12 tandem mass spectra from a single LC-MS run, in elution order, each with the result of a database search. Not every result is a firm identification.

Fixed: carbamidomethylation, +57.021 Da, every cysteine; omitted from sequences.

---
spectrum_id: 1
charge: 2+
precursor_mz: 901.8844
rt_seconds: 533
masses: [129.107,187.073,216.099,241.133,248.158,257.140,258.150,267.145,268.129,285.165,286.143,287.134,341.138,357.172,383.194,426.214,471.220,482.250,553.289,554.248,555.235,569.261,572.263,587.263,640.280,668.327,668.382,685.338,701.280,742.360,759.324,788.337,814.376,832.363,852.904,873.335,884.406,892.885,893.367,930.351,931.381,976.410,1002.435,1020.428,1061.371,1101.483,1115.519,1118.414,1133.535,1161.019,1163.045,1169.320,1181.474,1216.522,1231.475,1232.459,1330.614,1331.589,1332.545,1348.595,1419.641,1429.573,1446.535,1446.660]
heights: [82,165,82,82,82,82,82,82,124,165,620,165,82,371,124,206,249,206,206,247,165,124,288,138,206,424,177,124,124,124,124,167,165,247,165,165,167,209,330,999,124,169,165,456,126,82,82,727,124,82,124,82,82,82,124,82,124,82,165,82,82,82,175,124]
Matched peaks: 248.158 = y2, 701.280 = y6, 873.335 = y8, 930.351 = y9, 1118.414 = y11, 1332.545 = y13, 759.324 = y15(2+), 187.073 = b2, 286.143 = b3, 357.172 = b4, 471.220 = b5, 572.263 = b6, 742.360 = b8, 1216.522 = b13, 832.363 = y9-98, 1020.428 = y11-98, 1133.535 = y12-98, 1348.595 = y14-98, 1429.573 = y14-17, 1419.641 = y15-98, 268.129 = b3-18, 554.248 = b6-18, 555.235 = b6-17, 668.327 = b7-17, 258.150 = a3, 852.904 = precursor-98(2+), 892.885 = precursor-18(2+), 893.367 = precursor-17(2+), 216.099 = int(NT), 287.134 = int(ANT)
Peptide matches:
1. DAVANTLGMGGDNTS(ph)ATK [70%]
2. DAVANTLGMGGDNT(ph)SATK [20%]
3. DAVANTLGMGGDNTSAT(ph)K [10%]
The peaks do not settle the modification site.

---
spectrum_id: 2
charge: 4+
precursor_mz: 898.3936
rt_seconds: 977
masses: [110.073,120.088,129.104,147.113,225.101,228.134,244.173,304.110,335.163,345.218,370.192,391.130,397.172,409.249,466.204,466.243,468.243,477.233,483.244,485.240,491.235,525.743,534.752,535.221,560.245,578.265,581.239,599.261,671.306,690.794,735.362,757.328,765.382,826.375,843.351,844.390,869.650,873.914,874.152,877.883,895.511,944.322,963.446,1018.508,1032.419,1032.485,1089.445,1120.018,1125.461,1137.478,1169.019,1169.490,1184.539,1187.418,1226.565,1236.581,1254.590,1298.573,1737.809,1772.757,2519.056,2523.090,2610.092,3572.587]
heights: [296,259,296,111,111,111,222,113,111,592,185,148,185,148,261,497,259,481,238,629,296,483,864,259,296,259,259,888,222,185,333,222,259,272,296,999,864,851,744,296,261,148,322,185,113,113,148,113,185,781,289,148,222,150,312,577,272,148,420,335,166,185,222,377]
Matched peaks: 147.113 = y1, 345.218 = y3, 944.322 = y8, 1125.461 = y21(2+), 2523.090 = y24, 2610.092 = y25, 485.240 = b5, 844.390 = b9, 491.235 = b10(2+), 534.752 = b11(2+), 578.265 = b12(2+), 1254.590 = b13, 671.306 = b14(2+), 1772.757 = b19, 581.239 = y5-18, 1120.018 = y22-98(2+), 826.375 = b9-18, 963.446 = b10-18, 525.743 = b11-18(2+), 1236.581 = b13-18, 877.883 = b19-18(2+), 873.914 = precursor-98(4+), 228.134 = int(LN), 110.073 = imm. H
Peptide matches:
1. RGGVDNASSHSSVSGATDSFSGLNLDKDDDSS(ph)PTK [65%]
2. RGGVDNASSHSSVSGATDSFSGLNLDKDDDS(ph)SPTK [20%]
The peaks do not settle the modification site.

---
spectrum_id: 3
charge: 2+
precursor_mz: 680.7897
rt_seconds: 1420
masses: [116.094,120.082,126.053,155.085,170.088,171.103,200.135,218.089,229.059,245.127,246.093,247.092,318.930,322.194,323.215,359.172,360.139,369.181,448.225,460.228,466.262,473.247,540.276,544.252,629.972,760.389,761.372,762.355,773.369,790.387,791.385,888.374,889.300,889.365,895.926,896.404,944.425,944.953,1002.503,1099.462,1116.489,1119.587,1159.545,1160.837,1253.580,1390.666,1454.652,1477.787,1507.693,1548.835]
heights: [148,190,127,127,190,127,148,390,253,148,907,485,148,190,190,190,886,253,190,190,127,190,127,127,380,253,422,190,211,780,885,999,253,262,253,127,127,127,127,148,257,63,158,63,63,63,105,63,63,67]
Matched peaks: 322.194 = y2, 888.374 = y7, 246.093 = b2, 360.139 = b3, 790.387 = y7-98, 359.172 = int(MNL), 120.082 = imm. F
Peptide matches:
1. NMNLPNTSS(ph)FR [45%]
2. NMNLPNTS(ph)SFR [30%]
3. NMNLPNT(ph)SSFR [15%]
The peaks do not settle the modification site.

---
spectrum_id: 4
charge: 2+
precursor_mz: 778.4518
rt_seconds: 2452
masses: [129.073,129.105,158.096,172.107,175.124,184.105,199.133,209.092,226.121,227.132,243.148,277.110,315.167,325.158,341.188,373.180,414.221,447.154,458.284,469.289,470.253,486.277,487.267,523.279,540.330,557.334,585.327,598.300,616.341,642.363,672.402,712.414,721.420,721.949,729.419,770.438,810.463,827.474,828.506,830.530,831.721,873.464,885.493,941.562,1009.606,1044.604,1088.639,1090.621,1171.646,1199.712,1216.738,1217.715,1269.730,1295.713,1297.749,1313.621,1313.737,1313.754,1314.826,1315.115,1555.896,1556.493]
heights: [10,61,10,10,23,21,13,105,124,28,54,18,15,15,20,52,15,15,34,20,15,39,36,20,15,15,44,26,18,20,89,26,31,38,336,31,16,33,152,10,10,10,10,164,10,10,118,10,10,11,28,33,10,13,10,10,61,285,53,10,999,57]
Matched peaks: 672.402 = y6, 729.419 = y7, 828.506 = y8, 941.562 = y9, 1088.639 = y10, 1313.754 = y12, 721.420 = y13(2+), 243.148 = b2, 827.474 = b7, 585.327 = b11(2+), 557.334 = y5-18, 712.414 = y13-18(2+), 226.121 = b2-17, 598.300 = b5-17, 810.463 = b7-17, 1555.896 = precursor, 642.363 = int(PQFLVG)
Peptide matches:
1. NKPQFLVGPTSVLR [99%]
Calculated mass: 1554.8882 Da; Share of listed intensity explained: 70%

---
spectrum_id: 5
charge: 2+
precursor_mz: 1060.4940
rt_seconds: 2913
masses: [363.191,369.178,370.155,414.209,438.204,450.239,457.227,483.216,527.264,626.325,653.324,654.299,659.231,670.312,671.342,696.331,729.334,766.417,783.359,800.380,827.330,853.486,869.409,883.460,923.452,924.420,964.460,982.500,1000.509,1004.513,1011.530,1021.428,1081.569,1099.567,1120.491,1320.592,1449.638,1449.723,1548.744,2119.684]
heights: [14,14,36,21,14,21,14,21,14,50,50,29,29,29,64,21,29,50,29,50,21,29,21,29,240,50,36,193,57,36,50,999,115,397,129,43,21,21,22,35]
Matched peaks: 659.231 = y5, 827.330 = y7, 1021.428 = y9, 1120.491 = y10, 1320.592 = y12, 1449.638 = y13, 1548.744 = y14, 671.342 = b7, 800.380 = b8, 1000.509 = b10, 1099.567 = b11, 729.334 = y7-98, 923.452 = y9-98, 483.216 = b5-18, 653.324 = b7-18, 654.299 = b7-17, 783.359 = b8-17, 869.409 = b9-18, 982.500 = b10-18, 1081.569 = b11-18
Peptide matches:
1. SENGLAVESIVPPPAS(ph)SEEK [45%]
2. SENGLAVESIVPPPASS(ph)EEK [45%]
The peaks do not settle the modification site.

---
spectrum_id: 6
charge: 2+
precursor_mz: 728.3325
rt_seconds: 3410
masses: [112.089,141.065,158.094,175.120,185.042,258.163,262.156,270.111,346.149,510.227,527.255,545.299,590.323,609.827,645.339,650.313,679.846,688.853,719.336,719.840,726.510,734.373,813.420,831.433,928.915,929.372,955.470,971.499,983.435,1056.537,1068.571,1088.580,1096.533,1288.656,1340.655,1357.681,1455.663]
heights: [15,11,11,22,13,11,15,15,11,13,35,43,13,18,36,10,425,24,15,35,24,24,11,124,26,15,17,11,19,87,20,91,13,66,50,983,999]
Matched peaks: 175.120 = y1, 590.323 = y5, 734.373 = y7, 831.433 = y8, 1088.580 = y10, 1288.656 = y12, 158.094 = y1-17, 813.420 = y8-18, 141.065 = b2-98, 270.111 = b3-98, 527.255 = b5-98, 983.435 = b10-98, 1096.533 = b11-98, 719.336 = precursor-18(2+), 1455.663 = precursor
Peptide matches:
1. S(ph)AETRPGSSQLSR [45%]
2. S(ph)AETRPGSSQISR [45%]
The sequence fits with Ile and with Leu.

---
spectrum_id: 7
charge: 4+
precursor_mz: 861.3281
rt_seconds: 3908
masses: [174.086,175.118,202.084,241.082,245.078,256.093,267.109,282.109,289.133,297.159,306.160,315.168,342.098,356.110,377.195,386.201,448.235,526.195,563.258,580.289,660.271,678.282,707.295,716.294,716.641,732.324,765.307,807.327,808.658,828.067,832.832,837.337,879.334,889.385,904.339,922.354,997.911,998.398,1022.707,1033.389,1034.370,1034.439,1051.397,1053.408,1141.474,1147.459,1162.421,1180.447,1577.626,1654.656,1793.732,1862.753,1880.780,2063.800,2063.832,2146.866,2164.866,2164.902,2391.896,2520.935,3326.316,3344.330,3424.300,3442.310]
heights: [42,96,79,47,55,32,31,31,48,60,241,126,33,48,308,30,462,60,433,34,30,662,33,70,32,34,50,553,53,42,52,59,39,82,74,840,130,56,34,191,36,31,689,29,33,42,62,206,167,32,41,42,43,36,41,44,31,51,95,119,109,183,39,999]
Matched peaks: 175.118 = y1, 306.160 = y2, 377.195 = y3, 448.235 = y4, 563.258 = y5, 678.282 = y6, 807.327 = y7, 922.354 = y8, 1051.397 = y9, 526.195 = y9(2+), 1180.447 = y10, 202.084 = b2, 315.168 = b3, 386.201 = b4, 580.289 = b6, 889.385 = b9, 1141.474 = b11, 732.324 = b14(2+), 1793.732 = b18, 1880.780 = b19, 997.911 = b20(2+), 2391.896 = b23, 2520.935 = b24, 879.334 = b25(3+), 1022.707 = b29(3+), 289.133 = y2-17, 660.271 = y6-18, 904.339 = y8-18, 1033.389 = y9-18, 1034.370 = y9-17, 1162.421 = y10-18, 297.159 = b3-18, 1862.753 = b19-18, 2063.832 = b21-98, 2164.866 = b22-98, 1147.459 = b23-98(2+), 174.086 = a2, 245.078 = int(ED)
Peptide matches:
1. NSIAGHGHDHDHGQDTGGSNS(ph)TEEDEDDAAMR [70%]
2. NSIAGHGHDHDHGQDTGGS(ph)NSTEEDEDDAAMR [20%]
The peaks do not settle the modification site.

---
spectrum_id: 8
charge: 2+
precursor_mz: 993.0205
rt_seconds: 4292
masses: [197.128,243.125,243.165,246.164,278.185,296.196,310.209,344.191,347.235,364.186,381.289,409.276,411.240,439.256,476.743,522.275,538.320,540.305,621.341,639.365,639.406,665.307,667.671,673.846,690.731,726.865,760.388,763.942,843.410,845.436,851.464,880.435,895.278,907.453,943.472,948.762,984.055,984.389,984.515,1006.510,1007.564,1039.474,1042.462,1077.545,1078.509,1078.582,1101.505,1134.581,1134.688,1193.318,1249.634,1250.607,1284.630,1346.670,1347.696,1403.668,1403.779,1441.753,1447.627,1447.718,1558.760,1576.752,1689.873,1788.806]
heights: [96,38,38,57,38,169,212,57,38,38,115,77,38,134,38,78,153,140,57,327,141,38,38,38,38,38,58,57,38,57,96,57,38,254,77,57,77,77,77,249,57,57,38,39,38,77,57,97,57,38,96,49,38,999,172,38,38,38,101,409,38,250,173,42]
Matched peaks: 760.388 = y7, 907.453 = y8, 1134.581 = y11, 1249.634 = y12, 1346.670 = y13, 673.846 = y13(2+), 1447.718 = y14, 1576.752 = y15, 1689.873 = y16, 845.436 = y16(2+), 943.472 = y18(2+), 197.128 = b2, 296.196 = b3, 409.276 = b4, 538.320 = b5, 639.365 = b6, 851.464 = b8, 1078.582 = b11, 1558.760 = y15-18, 278.185 = b3-18, 984.515 = precursor-17(2+), 310.209 = int(PVL), 439.256 = int(PVLE), 540.305 = int(PVLET)
Peptide matches:
1. VPVLETPDGAVFESNAIAR [99%]
Calculated mass: 1984.0266 Da; Share of listed intensity explained: 63%

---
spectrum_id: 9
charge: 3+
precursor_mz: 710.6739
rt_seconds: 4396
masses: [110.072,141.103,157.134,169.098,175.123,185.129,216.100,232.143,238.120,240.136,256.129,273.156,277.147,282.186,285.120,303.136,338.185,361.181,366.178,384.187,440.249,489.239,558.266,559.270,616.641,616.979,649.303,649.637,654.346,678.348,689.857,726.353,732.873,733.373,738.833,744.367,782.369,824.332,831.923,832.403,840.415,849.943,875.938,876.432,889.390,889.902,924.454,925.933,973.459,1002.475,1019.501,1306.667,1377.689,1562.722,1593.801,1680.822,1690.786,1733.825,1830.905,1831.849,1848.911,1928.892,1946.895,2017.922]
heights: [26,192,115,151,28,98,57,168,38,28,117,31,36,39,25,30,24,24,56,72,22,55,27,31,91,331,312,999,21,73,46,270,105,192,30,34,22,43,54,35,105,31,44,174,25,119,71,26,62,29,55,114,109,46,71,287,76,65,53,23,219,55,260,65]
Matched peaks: 232.143 = y2, 361.181 = y3, 489.239 = y4, 824.332 = y7, 1562.722 = y14, 1690.786 = y15, 889.390 = y16(2+), 973.459 = y18(2+), 649.303 = y18(3+), 185.129 = b2, 282.186 = b3, 440.249 = b5, 1306.667 = b13, 558.266 = y5-98, 726.353 = y7-98, 1019.501 = y9-98, 1377.689 = y13-98, 732.873 = y14-98(2+), 840.415 = y16-98(2+), 875.938 = y17-98(2+), 1928.892 = y18-17, 924.454 = y18-98(2+), 876.432 = b17-18(2+), 157.134 = a2, 238.120 = int(PAS-18), 240.136 = int(APA), 256.129 = int(PAS), 338.185 = int(SLH), 384.187 = int(PASQ), 110.072 = imm. H
Peptide matches:
1. IAPASQSASSLHRPAS(ph)QEGR [98%]
Calculated mass: 2129.0015 Da; Share of listed intensity explained: 40%

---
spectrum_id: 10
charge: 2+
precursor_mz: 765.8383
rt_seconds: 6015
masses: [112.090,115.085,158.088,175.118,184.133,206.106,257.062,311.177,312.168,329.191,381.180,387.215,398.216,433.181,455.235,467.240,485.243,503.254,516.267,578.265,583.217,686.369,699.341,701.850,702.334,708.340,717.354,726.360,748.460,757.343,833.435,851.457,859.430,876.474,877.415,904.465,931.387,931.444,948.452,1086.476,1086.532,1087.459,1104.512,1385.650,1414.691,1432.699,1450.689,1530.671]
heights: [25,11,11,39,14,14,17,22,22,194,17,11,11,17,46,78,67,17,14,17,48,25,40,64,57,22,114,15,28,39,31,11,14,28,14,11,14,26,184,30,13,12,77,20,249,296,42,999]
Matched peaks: 175.118 = y1, 329.191 = y3, 583.217 = y5, 686.369 = b8, 833.435 = b9, 948.452 = b10, 312.168 = y3-17, 398.216 = y4-98, 485.243 = y5-98, 931.444 = b10-17, 1104.512 = b12-98, 1530.671 = precursor
Peptide matches:
1. RGGGSTLGFDSS(ph)PGR [85%]
Calculated mass: 1529.6624 Da; Share of listed intensity explained: 54%

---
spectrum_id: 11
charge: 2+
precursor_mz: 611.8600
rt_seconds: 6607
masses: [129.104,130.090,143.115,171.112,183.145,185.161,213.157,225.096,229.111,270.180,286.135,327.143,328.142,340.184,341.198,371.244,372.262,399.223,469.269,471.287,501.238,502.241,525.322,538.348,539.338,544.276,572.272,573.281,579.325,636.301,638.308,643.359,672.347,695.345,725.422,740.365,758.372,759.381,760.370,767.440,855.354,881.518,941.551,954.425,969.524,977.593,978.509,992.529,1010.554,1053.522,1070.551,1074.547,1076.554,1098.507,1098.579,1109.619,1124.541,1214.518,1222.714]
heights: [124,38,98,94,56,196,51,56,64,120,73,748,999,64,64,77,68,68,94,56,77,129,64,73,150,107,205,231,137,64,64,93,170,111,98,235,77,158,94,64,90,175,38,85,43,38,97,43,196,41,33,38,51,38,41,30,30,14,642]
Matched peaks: 525.322 = y4, 725.422 = y6, 881.518 = y8, 1010.554 = y9, 1109.619 = y10, 213.157 = b2, 399.223 = b4, 992.529 = y9-18, 185.161 = a2
Peptide matches:
1. IVEGVLSHQLK [90%]
Calculated mass: 1221.7081 Da; Share of listed intensity explained: 12%
Further peaks fit a co-eluting peptide: VAVVCGYGDVGK [z=2] - 171.112 = b2, 270.180 = b3, 638.308 = y6, 855.354 = y8, 954.425 = y9

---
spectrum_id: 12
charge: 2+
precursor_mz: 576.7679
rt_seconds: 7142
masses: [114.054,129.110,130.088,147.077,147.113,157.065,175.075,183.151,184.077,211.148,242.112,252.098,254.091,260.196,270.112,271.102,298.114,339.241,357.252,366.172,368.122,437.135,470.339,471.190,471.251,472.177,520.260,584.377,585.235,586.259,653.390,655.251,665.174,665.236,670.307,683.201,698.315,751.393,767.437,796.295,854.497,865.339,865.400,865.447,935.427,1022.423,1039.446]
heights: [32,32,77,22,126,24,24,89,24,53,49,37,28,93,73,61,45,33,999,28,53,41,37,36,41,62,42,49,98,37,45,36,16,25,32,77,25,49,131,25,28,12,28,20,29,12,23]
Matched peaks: 147.113 = y1, 260.196 = y2, 357.252 = y3, 470.339 = y4, 584.377 = y6, 114.054 = b1, 683.201 = b7, 796.295 = b8, 130.088 = y1-17, 339.241 = y3-18, 653.390 = y7-98, 767.437 = y8-98, 935.427 = y9-17, 471.251 = y10-98(2+), 270.112 = b3-18, 471.190 = b5-98, 585.235 = b7-98, 698.315 = b8-98
Peptide matches:
1. (ac)-ASSNS(ph)GGIPIK [85%]
2. (ac)-ASS(ph)NSGGIPIK [10%]
The peaks do not settle the modification site.
Calculated mass: 1151.5224 Da; Share of listed intensity explained: 66%

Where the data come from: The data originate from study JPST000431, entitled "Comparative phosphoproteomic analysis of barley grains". Recorded for this sample: organism: Hordeum vulgare; material: seed embryo; extract: phosphopeptide enrichment (HAMMOC). Proteins were cut into peptides with trypsin. Instrument: TripleTOF 5600.